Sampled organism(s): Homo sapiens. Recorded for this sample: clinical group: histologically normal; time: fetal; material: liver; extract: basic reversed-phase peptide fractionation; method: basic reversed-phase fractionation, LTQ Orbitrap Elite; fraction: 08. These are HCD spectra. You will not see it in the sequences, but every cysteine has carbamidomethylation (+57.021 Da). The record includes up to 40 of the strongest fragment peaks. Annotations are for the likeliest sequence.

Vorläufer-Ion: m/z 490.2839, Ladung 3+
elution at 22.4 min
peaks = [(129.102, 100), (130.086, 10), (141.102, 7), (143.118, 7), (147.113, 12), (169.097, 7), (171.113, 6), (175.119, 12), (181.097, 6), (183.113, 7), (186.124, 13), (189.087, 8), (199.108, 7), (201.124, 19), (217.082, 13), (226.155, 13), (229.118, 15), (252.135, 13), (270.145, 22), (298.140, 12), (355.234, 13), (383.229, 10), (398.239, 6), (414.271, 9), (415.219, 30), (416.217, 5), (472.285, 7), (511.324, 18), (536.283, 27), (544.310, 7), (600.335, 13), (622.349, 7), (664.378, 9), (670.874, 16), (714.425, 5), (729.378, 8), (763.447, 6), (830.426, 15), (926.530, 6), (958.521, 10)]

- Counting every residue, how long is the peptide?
  Its length is 14 residues.

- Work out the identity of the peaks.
  415.219 is y4 | 600.335 is y6 +GK | 729.378 is y7 +E | 830.426 is y8 +T | 958.521 is y9 +K | 622.349 is y12²⁺ +TAI | 670.874 is y13²⁺ +P | 226.155 is b2 +KP | 398.239 is b4 +TA | 511.324 is b5 +I | 926.530 is b9 | 229.118 is y2-H2O | 252.135 is internal-PTA-H2O | 270.145 is internal-PTA | 298.140 is internal-PAE | 383.229 is internal-PTAI | 414.271 is internal-TAIK | 416.217 is internal-KTEG

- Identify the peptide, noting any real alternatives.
  1) KPTAIKTEGKPAEV | 99%